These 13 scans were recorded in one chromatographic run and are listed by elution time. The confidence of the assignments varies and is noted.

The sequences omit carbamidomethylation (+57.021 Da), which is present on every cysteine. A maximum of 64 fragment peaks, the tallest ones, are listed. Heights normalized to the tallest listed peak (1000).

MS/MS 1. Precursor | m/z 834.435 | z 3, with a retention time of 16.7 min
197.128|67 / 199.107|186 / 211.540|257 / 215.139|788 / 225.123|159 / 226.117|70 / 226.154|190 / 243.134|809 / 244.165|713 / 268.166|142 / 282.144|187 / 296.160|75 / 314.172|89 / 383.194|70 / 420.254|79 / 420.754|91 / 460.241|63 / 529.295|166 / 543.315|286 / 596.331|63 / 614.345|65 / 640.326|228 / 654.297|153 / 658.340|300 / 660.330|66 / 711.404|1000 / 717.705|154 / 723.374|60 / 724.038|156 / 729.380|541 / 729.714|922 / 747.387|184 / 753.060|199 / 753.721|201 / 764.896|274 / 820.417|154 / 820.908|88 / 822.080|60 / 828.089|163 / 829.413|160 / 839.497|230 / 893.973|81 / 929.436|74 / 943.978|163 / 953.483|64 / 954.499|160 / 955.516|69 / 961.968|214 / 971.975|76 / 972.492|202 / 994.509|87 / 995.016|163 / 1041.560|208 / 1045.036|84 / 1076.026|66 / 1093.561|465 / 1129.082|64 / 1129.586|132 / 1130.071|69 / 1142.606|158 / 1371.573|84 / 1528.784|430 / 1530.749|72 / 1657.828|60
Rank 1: ELAPTTTKEPTSTTSDKPAPTTPK isolated at M+2, very strong, 99%
Elemental formula: C107H179N27O41
Backbone bonds with an ion: 13 of 23
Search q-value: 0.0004
Precursor neutral mass: 2500.283 Da (M+2 peak)
Stretches of unproven order: E1-L2, T6-K8, P10-T13, S15-D16, P20-T22, P23-K24
Matched peaks: internal PT at 199.107, a2 at 215.139, b2-H2O at 225.123, y2-H2O at 226.154, b2 at 243.134, y2 at 244.165, b3-H2O at 296.160, b3 at 314.172, y8²⁺ at 420.254, y8²⁺ iso1 at 420.754, internal TTKE at 460.241, internal PTTTK at 529.295, y5 at 543.315, y6 at 614.345, internal PTTTKE at 658.340, y7 at 711.404, y21³⁺ at 729.380, y21³⁺ iso1 at 729.714, y22³⁺ at 753.060, y15²⁺ at 764.896, y16-H2O²⁺ at 820.417, y16-NH3²⁺ at 820.908, precursor-NH3³⁺ at 828.089, y16²⁺ at 829.413, y8 at 839.497, y19²⁺ at 994.509, y19²⁺ iso1 at 995.016, y10 at 1041.560, y20²⁺ at 1045.036, y21²⁺ at 1093.561, y22²⁺ at 1129.082, y22²⁺ iso1 at 1129.586, y11 at 1142.606, y15 at 1528.784, y16 at 1657.828

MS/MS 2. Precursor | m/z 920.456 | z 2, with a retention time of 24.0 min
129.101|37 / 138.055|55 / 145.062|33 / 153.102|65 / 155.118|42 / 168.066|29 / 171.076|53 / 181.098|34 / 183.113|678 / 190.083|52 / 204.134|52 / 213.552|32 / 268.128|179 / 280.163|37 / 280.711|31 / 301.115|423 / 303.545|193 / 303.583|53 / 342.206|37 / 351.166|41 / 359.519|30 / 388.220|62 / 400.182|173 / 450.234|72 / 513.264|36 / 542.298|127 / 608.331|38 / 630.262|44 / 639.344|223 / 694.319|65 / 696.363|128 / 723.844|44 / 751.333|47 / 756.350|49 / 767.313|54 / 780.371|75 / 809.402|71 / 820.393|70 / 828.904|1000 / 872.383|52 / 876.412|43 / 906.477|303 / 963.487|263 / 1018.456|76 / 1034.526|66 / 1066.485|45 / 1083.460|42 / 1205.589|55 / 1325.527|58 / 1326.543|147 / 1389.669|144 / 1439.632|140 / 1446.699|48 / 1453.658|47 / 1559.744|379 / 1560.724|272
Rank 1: VGPPGSNGNPGPP(+15.99)GPPGPSGK, weak, 40%
Precursor neutral mass: 1838.897 Da
Matched peaks: a2 at 129.101, y2 at 204.134, y4 at 388.220, y6 at 542.298, y7 at 639.344, y8 at 696.363, b9 at 780.371, y9 at 809.402, y10 at 906.477, y11 at 963.487

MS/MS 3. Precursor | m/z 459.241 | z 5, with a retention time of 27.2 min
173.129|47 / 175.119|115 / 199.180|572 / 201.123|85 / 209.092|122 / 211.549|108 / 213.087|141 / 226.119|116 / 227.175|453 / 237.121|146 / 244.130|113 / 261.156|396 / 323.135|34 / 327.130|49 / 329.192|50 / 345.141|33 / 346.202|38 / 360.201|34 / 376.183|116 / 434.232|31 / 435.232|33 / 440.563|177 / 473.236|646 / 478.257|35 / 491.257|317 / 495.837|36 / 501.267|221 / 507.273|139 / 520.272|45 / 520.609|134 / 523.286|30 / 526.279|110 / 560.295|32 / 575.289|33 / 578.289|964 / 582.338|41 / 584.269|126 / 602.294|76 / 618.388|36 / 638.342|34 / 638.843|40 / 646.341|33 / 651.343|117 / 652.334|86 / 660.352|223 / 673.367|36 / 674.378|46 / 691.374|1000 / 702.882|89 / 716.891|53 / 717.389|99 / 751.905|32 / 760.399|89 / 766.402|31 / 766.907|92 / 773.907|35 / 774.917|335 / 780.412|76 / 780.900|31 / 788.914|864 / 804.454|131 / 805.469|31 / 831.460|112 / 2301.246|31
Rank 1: ATRVPGHEDRVTISGLEPDNK isolated at M+1, very strong, 99%
Elemental formula: C96H159N31O34
Backbone bonds with an ion: 11 of 20
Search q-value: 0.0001
Precursor neutral mass: 2291.169 Da (M+1 peak)
Stretches of unproven order: A1-R3, V4-G6, E8-R10, V11-T12, L16-E17, N20-K21
Matched peaks: internal VT-CO at 173.129, internal VT at 201.123, internal PD at 213.087, y4²⁺ at 237.121, y2-NH3 at 244.130, y2 at 261.156, internal PDN at 327.130, b3 at 329.192, b7²⁺ at 360.201, y3 at 376.183, b12³⁺ at 440.563, y4 at 473.236, b13³⁺ at 478.257, b14³⁺ at 507.273, b15³⁺ at 526.279, b10²⁺ at 560.295, y11-NH3²⁺ at 578.289, b6 at 582.338, y5-H2O at 584.269, b12-H2O²⁺ at 651.343, b12²⁺ at 660.352, b13²⁺ at 716.891, b13²⁺ iso1 at 717.389, b14²⁺ at 760.399, b15-NH3²⁺ at 780.412, b15²⁺ at 788.914

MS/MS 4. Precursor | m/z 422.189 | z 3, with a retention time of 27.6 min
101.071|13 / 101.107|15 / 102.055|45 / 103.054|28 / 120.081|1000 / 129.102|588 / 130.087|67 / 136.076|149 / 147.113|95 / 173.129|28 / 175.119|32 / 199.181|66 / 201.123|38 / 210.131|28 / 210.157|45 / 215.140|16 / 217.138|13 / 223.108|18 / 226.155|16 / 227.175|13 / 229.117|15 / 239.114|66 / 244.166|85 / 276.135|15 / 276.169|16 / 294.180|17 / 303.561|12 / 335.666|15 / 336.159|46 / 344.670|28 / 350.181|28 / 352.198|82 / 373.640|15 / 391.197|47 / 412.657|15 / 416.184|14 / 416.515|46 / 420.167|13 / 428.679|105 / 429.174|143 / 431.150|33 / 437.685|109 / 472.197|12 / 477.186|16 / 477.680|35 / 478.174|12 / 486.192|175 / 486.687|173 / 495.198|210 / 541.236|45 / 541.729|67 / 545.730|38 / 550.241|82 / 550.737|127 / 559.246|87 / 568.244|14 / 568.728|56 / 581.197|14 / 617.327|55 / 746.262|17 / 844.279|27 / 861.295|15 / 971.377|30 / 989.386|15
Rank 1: FKDLGEENFK, carrying a calcium ion in place of two protons (+37.947 Da) at an undetermined site, strong, 90%
Precursor neutral mass: 1263.545 Da
Matched peaks: K immonium at 101.107, E immonium at 102.055, F immonium at 120.081, y1-H2O at 129.102, y1-NH3 at 130.087, y1 at 147.113, internal DL-CO at 201.123, internal DL at 229.117, b2 at 276.169, y2 at 294.180, b3 at 391.197, precursor-H2O³⁺ at 416.184, precursor-NH3³⁺ at 416.515, b7-H2O²⁺ at 420.167, y7-H2O²⁺ at 428.679, b7²⁺ at 429.174, y7²⁺ at 437.685, b8-H2O²⁺ at 477.186, b8-NH3²⁺ at 477.680, b8²⁺ at 486.192, y8-NH3²⁺ at 486.687, y8²⁺ at 495.198, y9-H2O²⁺ at 550.241, y9-NH3²⁺ at 550.737, y9²⁺ at 559.246, b8 at 971.377, y8 at 989.386

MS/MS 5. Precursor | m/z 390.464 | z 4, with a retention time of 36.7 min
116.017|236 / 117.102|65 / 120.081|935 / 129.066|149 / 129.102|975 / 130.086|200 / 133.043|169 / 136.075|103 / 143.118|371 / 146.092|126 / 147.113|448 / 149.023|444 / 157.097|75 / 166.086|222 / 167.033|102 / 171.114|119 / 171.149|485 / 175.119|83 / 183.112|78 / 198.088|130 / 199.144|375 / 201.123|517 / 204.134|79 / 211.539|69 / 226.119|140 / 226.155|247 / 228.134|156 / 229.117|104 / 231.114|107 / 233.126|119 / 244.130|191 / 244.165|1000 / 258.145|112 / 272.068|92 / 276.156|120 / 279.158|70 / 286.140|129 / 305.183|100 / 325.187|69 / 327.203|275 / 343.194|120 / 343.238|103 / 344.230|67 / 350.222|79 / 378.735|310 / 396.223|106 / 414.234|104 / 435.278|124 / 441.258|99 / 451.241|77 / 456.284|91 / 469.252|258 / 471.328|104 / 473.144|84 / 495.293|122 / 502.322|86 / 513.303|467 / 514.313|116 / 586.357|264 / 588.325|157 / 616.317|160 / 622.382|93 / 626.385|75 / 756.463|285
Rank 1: VVQCSDLGLDKVPK isolated at M+1, very strong, 99%
Elemental formula: C67H116N18O22S
Backbone bonds with an ion: 10 of 13
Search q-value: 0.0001
Precursor neutral mass: 1557.827 Da (M+1 peak)
Stretches of unproven order: C4-D6
Matched peaks: y1-H2O at 129.102, y1-NH3 at 130.086, C(cam) immonium at 133.043, y1 at 147.113, a2 at 171.149, b2 at 199.144, y2-H2O at 226.155, y2 at 244.165, internal DLG at 286.140, b3 at 327.203, y3 at 343.238, y6²⁺ at 350.222, y7²⁺ at 378.735, internal GLDK at 414.234, y8²⁺ at 435.278, internal LDKV at 456.284, y4 at 471.328, y5 at 586.357, y11²⁺ at 616.317, y7 at 756.463

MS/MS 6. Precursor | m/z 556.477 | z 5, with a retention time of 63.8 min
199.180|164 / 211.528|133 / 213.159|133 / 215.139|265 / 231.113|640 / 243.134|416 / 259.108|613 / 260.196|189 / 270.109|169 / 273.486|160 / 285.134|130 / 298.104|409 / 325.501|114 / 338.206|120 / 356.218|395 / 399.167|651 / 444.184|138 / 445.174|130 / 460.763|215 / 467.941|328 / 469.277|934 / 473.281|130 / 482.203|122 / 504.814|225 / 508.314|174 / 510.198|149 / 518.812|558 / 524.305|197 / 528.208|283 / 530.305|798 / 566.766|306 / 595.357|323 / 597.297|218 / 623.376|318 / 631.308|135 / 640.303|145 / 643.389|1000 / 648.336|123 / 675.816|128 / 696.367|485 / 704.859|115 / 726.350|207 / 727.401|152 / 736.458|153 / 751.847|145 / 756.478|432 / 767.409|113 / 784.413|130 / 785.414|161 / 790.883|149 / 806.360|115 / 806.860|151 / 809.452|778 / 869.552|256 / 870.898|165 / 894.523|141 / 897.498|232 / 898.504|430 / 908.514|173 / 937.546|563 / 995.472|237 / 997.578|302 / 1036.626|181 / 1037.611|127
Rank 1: no reliable match
Precursor neutral mass: 2777.349 Da

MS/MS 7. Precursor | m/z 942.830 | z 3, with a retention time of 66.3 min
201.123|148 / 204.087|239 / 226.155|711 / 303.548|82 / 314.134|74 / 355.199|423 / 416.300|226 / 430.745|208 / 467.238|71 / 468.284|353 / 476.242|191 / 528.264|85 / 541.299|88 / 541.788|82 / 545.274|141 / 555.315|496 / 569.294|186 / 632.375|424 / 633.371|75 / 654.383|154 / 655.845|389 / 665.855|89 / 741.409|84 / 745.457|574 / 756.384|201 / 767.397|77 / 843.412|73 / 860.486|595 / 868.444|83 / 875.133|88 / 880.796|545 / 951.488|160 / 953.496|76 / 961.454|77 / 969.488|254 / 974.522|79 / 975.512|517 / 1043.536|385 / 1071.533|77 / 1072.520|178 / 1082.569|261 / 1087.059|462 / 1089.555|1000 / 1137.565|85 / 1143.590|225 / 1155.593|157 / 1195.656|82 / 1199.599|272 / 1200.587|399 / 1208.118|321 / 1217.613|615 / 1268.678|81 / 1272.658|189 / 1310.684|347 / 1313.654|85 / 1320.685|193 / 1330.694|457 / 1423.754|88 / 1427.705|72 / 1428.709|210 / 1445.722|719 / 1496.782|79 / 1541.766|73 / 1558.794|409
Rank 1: SVPKEISPDTTLLDLQNN(+0.98)DISELRK, very strong, 98%
Elemental formula: C121H204N32O45
Backbone bonds with an ion: 17 of 24
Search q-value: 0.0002
Precursor neutral mass: 2825.468 Da
Stretches of unproven order: S1-V2, P3-K4, P8-D9, S21-E22, L23-K25
Matched peaks: internal IS at 201.123, internal PK at 226.155, internal PDT at 314.134, internal PKE at 355.199, y3 at 416.300, y7²⁺ at 430.745, internal PKEI at 468.284, internal PDTTL at 528.264, b5 at 541.299, y9²⁺ at 545.274, internal PKEIS at 555.315, b11-H2O²⁺ at 569.294, y5 at 632.375, b6 at 654.383, y11²⁺ at 665.855, b7 at 741.409, y6 at 745.457, y7 at 860.486, y23³⁺ at 880.796, b9 at 953.496, y8 at 975.512, y18²⁺ at 1043.536, y9-H2O at 1071.533, y9-NH3 at 1072.520, y19²⁺ at 1087.059, y9 at 1089.555, b11-H2O at 1137.565, y20²⁺ at 1143.590, b11 at 1155.593, y10-H2O at 1199.599, y10-NH3 at 1200.587, y21²⁺ at 1208.118, y10 at 1217.613, b12 at 1268.678, y11-NH3 at 1313.654, y23²⁺ at 1320.685, y11 at 1330.694, y12-H2O at 1427.705, y12-NH3 at 1428.709, y12 at 1445.722, b14 at 1496.782, y13-NH3 at 1541.766, y13 at 1558.794

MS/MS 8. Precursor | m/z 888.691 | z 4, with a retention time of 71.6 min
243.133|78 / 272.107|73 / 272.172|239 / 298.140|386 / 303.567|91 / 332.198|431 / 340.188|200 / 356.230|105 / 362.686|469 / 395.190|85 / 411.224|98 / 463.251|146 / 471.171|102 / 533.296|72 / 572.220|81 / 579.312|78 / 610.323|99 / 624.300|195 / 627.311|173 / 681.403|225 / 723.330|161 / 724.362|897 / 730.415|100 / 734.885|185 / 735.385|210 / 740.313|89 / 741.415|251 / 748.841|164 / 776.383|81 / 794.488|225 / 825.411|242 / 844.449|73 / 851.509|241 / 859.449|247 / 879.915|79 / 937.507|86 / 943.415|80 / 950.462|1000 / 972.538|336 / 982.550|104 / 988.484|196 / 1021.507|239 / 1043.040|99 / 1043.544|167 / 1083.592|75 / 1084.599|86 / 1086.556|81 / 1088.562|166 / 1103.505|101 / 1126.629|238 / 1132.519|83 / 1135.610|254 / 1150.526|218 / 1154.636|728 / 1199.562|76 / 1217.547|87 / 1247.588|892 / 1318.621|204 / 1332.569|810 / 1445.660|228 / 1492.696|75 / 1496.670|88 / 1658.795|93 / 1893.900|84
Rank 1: RLGPVSALGMTAPEEDTPAPELAPEAPEPPEEPR isolated at M+1, strong, 90%
Elemental formula: C154H244N40O54S
Backbone bonds with an ion: 14 of 33
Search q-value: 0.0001
Precursor neutral mass: 3550.735 Da (M+1 peak)
Stretches of unproven order: R1-A7, P13-L22, P27-E28, P30-E32, P33-R34
Matched peaks: internal EL at 243.133, y2 at 272.172, internal APE at 298.140, b7-H2O²⁺ at 332.198, internal PEL at 340.188, y6²⁺ at 362.686, internal PAPE at 395.190, internal APEL at 411.224, internal PEED at 471.171, b11-H2O²⁺ at 533.296, internal PEEDT at 572.220, internal PAPELA at 579.312, y11²⁺ at 624.300, y5 at 627.311, b7 at 681.403, y6 at 724.362, b8 at 794.488, b9 at 851.509, y8 at 950.462, b10 at 982.550, y9 at 1021.507, b11 at 1083.592, b11 iso1 at 1084.599, y10-H2O at 1132.519, y10 at 1150.526, b12 at 1154.636, y11 at 1247.588, y12 at 1318.621

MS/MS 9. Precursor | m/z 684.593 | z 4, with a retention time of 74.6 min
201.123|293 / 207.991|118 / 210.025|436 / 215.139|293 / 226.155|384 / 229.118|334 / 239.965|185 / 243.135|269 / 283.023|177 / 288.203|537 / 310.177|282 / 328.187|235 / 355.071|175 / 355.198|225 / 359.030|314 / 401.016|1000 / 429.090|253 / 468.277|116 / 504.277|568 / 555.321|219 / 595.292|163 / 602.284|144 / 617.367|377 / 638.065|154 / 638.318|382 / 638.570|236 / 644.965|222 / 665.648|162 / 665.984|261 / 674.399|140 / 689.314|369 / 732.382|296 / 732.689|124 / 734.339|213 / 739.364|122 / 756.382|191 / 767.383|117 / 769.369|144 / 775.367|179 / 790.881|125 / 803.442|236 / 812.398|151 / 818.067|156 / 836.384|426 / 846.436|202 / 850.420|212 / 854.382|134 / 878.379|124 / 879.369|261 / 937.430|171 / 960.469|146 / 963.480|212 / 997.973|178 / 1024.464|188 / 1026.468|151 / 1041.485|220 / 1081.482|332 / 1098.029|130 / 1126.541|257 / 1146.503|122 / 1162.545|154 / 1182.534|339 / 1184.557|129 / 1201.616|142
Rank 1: SVPKEISPDTTLLDLQNNDISELR + a potassium ion in place of a proton (+37.956 Da) (site open), strong, 90%
Precursor neutral mass: 2734.343 Da
Matched peaks: y2 at 288.203, internal PKE at 355.198, internal PKEI at 468.277, y4 at 504.277, y5 at 617.367, y22⁴⁺ at 638.065, y22⁴⁺ iso1 at 638.318, y22⁴⁺ iso2 at 638.570, y6 at 732.382, y12²⁺ at 734.339, y13²⁺ at 790.881, y21³⁺ at 818.067, y7 at 846.436, y22³⁺ at 850.420, y8 at 960.469, y17²⁺ at 997.973, y18²⁺ at 1041.485, y19²⁺ at 1098.029, y20²⁺ at 1162.545, y10 at 1201.616

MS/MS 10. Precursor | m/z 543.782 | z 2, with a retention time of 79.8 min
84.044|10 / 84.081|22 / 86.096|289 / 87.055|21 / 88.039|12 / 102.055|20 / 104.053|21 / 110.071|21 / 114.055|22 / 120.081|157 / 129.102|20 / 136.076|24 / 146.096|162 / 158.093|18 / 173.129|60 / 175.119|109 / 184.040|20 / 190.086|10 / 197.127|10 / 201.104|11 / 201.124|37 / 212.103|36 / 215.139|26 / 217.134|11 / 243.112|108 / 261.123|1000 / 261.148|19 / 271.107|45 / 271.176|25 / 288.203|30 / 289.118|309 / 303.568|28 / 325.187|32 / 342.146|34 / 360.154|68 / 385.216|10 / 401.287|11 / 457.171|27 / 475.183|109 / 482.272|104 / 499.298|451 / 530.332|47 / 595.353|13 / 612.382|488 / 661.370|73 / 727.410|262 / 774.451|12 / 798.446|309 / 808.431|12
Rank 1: (+26.02)-DFADIPNLR, strong, 85%
Backbone bonds with an ion: 6 of 8
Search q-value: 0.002
Precursor neutral mass: 1085.549 Da
Stretches of unproven order: D1-F2, P6-N7
Matched peaks: L/I immonium at 86.096, N immonium at 87.055, D immonium at 88.039, a1 at 114.055, F immonium at 120.081, y1-NH3 at 158.093, y1 at 175.119, internal PN at 212.103, a2 at 261.123, b2-H2O at 271.107, y2-NH3 at 271.176, y2 at 288.203, b2 at 289.118, internal IPN at 325.187, b3-H2O at 342.146, b3 at 360.154, y3-NH3 at 385.216, b4-H2O at 457.171, b4 at 475.183, y4-NH3 at 482.272, y4 at 499.298, y5-NH3 at 595.353, y5 at 612.382, y6 at 727.410, y7 at 798.446

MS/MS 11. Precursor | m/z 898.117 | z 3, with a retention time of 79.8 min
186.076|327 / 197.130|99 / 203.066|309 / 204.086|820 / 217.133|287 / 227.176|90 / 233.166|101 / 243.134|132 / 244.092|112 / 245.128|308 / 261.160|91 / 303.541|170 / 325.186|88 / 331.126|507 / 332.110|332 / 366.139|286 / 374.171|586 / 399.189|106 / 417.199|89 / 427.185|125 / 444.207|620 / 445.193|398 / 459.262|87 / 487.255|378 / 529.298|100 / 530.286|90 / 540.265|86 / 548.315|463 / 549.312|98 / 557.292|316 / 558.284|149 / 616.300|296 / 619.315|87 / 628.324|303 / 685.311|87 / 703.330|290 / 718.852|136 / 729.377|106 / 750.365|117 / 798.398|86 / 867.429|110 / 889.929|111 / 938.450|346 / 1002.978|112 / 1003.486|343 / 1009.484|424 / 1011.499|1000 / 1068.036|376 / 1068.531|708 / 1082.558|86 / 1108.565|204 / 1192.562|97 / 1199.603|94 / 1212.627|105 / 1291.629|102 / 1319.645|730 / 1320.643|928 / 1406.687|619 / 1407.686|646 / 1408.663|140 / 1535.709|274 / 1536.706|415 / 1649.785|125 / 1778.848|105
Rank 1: SDQLILPFELESPN(+0.98)VATSSDSGTRK, weak, 40%; SDQLILPFELESPNVATSSDSGTRK isolated at M+1, very weak, 35%; SDQ(+0.98)LILPFELESPNVATSSDSGTRK, very weak, 15%
Precursor neutral mass: 2691.329 Da
Matched peaks (first sequence): b2 at 203.066, internal PF-CO at 217.133, internal LI at 227.176, internal EL at 243.134, internal DQ at 244.092, internal PF at 245.128, b3 at 331.126, internal PFE at 374.171, internal SPN(+0.98)V at 399.189, b4-NH3 at 427.185, b4 at 444.207, internal LPFE at 487.255, a5 at 529.298, b5-NH3 at 540.265, y5 at 548.315, b5 at 557.292, internal PFELE at 616.300, internal PFELES at 703.330, y7 at 750.365, y17²⁺ at 889.929, y9 at 938.450, y19-H2O²⁺ at 1002.978, y19-NH3²⁺ at 1003.486, y10 at 1009.484, y20²⁺ at 1068.531, y11 at 1108.565, y13 at 1320.643, y14 at 1407.686, y15 at 1536.706, y16 at 1649.785, y17 at 1778.848

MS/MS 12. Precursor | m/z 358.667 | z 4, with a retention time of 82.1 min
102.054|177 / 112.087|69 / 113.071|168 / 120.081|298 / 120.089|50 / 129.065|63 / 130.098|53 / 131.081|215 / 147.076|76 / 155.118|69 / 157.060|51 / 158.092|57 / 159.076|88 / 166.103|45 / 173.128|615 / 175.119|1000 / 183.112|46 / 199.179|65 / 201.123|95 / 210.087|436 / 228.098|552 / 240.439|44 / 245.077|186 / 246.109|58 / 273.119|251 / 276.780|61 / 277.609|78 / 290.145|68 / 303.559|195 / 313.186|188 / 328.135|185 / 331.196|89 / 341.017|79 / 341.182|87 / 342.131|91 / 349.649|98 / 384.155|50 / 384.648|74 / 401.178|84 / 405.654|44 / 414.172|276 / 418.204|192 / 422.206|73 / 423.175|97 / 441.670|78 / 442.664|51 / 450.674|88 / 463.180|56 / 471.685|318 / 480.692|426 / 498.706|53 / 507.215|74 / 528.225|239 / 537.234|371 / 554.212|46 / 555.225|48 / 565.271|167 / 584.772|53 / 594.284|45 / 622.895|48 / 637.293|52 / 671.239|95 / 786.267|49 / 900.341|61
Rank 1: ASSIIDELFQDR with a calcium ion in place of two protons (+37.947 Da); the site is not settled, strong, 90%
Precursor neutral mass: 1430.639 Da
Matched peaks: R-NH3 immonium at 112.087, F immonium at 120.081, a2 at 131.081, y1-NH3 at 158.092, b2 at 159.076, internal SI-CO at 173.128, y1 at 175.119, internal SI-H2O at 183.112, internal SI at 201.123, b3-H2O at 228.098, b3 at 246.109, y2-NH3 at 273.119, y2 at 290.145, b4-H2O at 341.182, y3-NH3 at 401.178, y6-H2O²⁺ at 414.172, y3 at 418.204, y6²⁺ at 423.175, y7-H2O²⁺ at 471.685, y7²⁺ at 480.692, y8-H2O²⁺ at 528.225, y8²⁺ at 537.234, y4 at 565.271, y9-H2O²⁺ at 584.772, y10²⁺ at 637.293

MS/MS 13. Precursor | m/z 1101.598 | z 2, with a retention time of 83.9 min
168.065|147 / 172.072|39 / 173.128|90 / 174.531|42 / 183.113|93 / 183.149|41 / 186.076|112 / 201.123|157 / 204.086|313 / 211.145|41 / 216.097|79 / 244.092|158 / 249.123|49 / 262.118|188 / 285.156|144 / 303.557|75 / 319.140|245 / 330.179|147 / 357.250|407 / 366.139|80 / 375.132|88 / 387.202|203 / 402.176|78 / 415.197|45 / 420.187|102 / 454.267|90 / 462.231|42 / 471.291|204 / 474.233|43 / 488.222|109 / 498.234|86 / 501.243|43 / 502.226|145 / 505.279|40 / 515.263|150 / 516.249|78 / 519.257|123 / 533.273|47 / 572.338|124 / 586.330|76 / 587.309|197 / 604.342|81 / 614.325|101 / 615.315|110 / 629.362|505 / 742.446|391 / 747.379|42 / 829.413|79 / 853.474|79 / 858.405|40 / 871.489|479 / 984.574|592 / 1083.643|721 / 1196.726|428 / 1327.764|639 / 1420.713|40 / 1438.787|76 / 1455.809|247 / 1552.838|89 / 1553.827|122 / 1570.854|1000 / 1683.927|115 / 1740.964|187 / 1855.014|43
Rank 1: VTFNGLN(+0.98)QMIVIELGTNPLK, very strong, 98%
Elemental formula: C99H164N24O30S
Backbone bonds with an ion: 15 of 19
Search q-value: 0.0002
Precursor neutral mass: 2201.181 Da
Stretches of unproven order: V1-T2, N7-Q8, P18-K20
Matched peaks: internal NG at 172.072, a2 at 173.128, b2-H2O at 183.113, internal PL-CO at 183.149, b2 at 201.123, internal PL at 211.145, internal TN at 216.097, internal N(+0.98)Q at 244.092, internal TF at 249.123, internal FN at 262.118, internal NGL at 285.156, internal FNG at 319.140, b3-H2O at 330.179, y3 at 357.250, internal N(+0.98)QM at 375.132, internal TFNG at 420.187, y4-NH3 at 454.267, b4 at 462.231, y4 at 471.291, b5-H2O at 501.243, b5-NH3 at 502.226, b5 at 519.257, y5 at 572.338, b6-H2O at 614.325, b6-NH3 at 615.315, y6 at 629.362, y7 at 742.446, y8-H2O at 853.474, b8-NH3 at 858.405, y8 at 871.489, y9 at 984.574, y10 at 1083.643, y11 at 1196.726, y12 at 1327.764, y13-NH3 at 1438.787, y14-H2O at 1552.838, y14-NH3 at 1553.827, y14 at 1570.854, y15 at 1683.927, y16 at 1740.964, y17 at 1855.014

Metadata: In terms of species, the sample is from Homo sapiens. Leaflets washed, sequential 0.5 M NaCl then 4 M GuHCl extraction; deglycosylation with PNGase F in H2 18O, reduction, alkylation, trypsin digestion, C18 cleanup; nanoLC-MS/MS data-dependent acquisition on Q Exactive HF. Sample details: material: aortic valve leaflet; extract: 4 M guanidine hydrochloride extract (core matrisome), deglycosylated. The protease used was trypsin. The instrument was Q Exactive HF, and the fragmentation method was HCD.